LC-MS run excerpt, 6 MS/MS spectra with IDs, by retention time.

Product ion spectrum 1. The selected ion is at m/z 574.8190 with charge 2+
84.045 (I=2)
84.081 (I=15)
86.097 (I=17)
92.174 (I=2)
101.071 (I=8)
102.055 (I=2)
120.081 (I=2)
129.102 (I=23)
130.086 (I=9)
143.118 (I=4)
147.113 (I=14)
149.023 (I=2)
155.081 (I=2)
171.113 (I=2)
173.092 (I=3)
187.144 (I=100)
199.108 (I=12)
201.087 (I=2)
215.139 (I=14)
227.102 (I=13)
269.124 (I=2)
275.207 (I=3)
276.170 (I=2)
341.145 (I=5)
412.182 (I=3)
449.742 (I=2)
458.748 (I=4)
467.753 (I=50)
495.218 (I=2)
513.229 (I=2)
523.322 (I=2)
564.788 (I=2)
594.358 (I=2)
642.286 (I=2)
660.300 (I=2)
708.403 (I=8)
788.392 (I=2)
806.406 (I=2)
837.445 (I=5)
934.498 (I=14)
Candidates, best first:
1) TLPENATFKK, probability 0.99
Backbone bonds with an ion: 7 of 9
Interpreted peaks: 147.113 [y1], 275.207 [y2], 523.322 [y4], 594.358 [y5], 708.403 [y6], 837.445 [y7], 934.498 [y8], 467.753 [y8++], 215.139 [b2], 129.102 [y1-H2O], 130.086 [y1-NH3], 458.748 [y8-H2O++], 187.144 [a2], 155.081 [internal-AT-H2O], 173.092 [internal-AT], 199.108 [internal-PE-CO], 227.102 [internal-PE], 276.170 [internal-FK], 341.145 [internal-PEN], 412.182 [internal-PENA], 513.229 [internal-PENAT], 660.300 [internal-PENATF], 84.045 [immonium E-H2O], 84.081 [immonium K-NH3], 86.097 [immonium L/I], 102.055 [immonium E], 120.081 [immonium F]

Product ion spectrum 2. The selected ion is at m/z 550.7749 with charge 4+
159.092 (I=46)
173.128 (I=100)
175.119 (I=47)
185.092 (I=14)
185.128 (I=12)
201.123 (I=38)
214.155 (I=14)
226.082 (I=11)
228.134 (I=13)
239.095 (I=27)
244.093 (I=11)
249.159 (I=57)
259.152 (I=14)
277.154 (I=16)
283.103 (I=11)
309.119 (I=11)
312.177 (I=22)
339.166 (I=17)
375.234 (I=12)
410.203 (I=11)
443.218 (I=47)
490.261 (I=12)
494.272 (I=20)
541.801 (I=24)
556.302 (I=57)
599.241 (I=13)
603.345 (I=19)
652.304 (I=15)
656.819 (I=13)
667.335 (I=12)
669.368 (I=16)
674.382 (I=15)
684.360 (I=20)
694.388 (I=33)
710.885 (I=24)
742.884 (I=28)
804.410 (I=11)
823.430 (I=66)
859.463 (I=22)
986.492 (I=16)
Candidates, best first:
1) QTNESGVM[+15.9949]TRPIWQLMHR, probability 0.90
Backbone bonds with an ion: 7 of 17
Interpreted peaks: 175.119 [y1], 312.177 [y2], 443.218 [y3], 556.302 [y4], 684.360 [y5], 669.368 [y10++], 742.884 [y11++], 667.335 [y5-NH3], 710.885 [y11-CH4SO++], 599.241 [b6-H2O], 656.819 [b12-H2O++], 159.092 [immonium W]

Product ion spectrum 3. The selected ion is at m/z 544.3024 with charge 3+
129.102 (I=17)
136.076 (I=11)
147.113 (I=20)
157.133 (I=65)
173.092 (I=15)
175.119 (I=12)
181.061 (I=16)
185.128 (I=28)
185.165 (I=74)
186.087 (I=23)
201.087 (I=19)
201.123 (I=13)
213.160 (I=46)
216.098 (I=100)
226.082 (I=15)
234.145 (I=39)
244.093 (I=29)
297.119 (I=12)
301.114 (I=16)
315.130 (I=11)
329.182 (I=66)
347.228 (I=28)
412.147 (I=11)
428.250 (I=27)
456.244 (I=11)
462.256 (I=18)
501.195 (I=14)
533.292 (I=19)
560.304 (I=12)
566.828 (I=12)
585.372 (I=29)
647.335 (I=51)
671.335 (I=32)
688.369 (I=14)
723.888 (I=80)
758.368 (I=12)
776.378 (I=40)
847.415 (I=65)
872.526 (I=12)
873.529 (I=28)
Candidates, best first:
1) ALANEYRDIPLLSR, probability 0.90
Backbone bonds with an ion: 5 of 13
Interpreted peaks: 175.119 [y1], 585.372 [y5], 566.828 [y9++], 688.369 [y11++], 723.888 [y12++], 185.128 [b2], 157.133 [a2], 297.119 [internal-ANE-H2O], 315.130 [internal-ANE], 136.076 [immonium Y]
Probable second peptide in the scan: SQLVDQIAENADISK, 3+, precursor 544.28. Ions: 147.113 [y1], 216.098 [b2], 234.145 [y2], 329.182 [b3], 347.228 [y3], 428.250 [b4], 462.256 [y4], 533.292 [y5], 647.335 [y6], 671.335 [b6], 776.378 [y7], 847.415 [y8]

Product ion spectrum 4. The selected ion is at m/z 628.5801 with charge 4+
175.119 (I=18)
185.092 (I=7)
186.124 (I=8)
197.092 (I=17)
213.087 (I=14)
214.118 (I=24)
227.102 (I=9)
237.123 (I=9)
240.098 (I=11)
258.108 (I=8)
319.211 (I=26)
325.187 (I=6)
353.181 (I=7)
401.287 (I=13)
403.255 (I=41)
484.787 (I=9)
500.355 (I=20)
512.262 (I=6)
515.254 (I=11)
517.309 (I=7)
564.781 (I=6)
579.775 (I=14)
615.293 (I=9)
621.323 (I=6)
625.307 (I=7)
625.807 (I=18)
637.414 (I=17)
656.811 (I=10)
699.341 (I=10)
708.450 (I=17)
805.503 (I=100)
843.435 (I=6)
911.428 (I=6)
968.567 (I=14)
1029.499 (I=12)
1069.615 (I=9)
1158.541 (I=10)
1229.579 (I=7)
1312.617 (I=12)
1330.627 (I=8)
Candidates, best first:
1) VNPDFIRVDADEATYPAHVILR, probability 0.90
Backbone bonds with an ion: 9 of 21
Interpreted peaks: 175.119 [y1], 401.287 [y3], 500.355 [y4], 637.414 [y5], 319.211 [y5++], 708.450 [y6], 805.503 [y7], 403.255 [y7++], 968.567 [y8], 484.787 [y8++], 1069.615 [y9], 214.118 [b2], 197.092 [b2-NH3], 186.124 [a2], 185.092 [internal-PD-CO], 213.087 [internal-PD]

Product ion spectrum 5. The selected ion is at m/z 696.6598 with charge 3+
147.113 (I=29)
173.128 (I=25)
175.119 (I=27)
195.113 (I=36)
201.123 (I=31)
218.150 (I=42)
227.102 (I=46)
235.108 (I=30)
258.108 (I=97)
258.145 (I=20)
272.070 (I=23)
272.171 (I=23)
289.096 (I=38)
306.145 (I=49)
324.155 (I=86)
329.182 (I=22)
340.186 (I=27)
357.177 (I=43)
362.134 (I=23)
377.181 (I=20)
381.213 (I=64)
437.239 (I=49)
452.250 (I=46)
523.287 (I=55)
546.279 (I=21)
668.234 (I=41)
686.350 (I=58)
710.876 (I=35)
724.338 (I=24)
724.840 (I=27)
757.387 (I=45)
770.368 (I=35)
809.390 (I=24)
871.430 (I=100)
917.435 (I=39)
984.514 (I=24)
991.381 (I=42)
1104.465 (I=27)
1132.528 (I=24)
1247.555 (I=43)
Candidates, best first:
1) YSEC[+57.0215]QPPELINAYAAYAK, probability 0.99
Backbone bonds with an ion: 11 of 17
Interpreted peaks: 147.113 [y1], 218.150 [y2], 381.213 [y3], 452.250 [y4], 523.287 [y5], 686.350 [y6], 757.387 [y7], 871.430 [y8], 984.514 [y9], 710.876 [y13++], 668.234 [b5], 991.381 [b8], 1104.465 [b9], 201.123 [y2-NH3], 362.134 [b3-H2O], 195.113 [internal-PP], 227.102 [internal-PE], 235.108 [internal-AY], 289.096 [internal-C[+57.0215]Q], 306.145 [internal-AYA], 324.155 [internal-PPE], 340.186 [internal-PEL], 377.181 [internal-AYAA], 437.239 [internal-PPEL]
Probable second peptide in the scan: GAEVIGISIDSQFSHNAWR, 3+, precursor 696.35. Ions: 175.119 [y1], 258.108 [b3], 357.177 [b4], 546.279 [y4], 770.368 [y6], 917.435 [y7], 1132.528 [y9], 1247.555 [y10]

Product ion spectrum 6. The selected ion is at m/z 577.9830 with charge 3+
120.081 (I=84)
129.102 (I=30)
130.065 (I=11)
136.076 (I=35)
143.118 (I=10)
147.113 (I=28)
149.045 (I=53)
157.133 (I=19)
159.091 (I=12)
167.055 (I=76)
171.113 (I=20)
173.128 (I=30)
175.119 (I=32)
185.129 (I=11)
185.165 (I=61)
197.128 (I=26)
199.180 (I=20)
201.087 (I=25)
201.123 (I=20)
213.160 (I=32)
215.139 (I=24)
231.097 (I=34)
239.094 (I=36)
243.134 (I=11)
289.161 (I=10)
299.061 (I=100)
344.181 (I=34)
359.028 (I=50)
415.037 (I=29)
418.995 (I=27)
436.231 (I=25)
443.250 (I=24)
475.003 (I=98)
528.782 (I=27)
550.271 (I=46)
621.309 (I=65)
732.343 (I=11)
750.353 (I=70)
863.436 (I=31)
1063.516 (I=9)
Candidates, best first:
1) IVTEILAEIEANFNR, probability 0.99
Backbone bonds with an ion: 10 of 14
Interpreted peaks: 175.119 [y1], 289.161 [y2], 436.231 [y3], 550.271 [y4], 621.309 [y5], 750.353 [y6], 863.436 [y7], 1063.516 [y9], 213.160 [b2], 443.250 [b4], 732.343 [y6-H2O], 185.165 [a2], 344.181 [internal-TEI], 120.081 [immonium F]

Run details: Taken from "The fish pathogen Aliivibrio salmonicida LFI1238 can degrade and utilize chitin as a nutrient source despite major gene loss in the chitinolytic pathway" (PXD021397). In terms of species, the sample is from Aliivibrio salmonicida LFI1238. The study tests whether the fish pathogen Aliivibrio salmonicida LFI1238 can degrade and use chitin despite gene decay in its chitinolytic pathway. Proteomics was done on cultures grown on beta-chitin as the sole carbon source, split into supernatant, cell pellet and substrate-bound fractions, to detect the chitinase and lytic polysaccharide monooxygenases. Cultures in minimal medium with 1% beta-chitin harvested at mid-exponential phase; supernatant, pellet and chitin-bound fractions; BugBuster lysis, TCA precipitation, short SDS-gel cleanup, in-gel trypsin digestion, C18 ZipTip; label-free LC-MS/MS on Q Exactive. The proteins had been digested by trypsin. Measured on Q Exactive (HCD).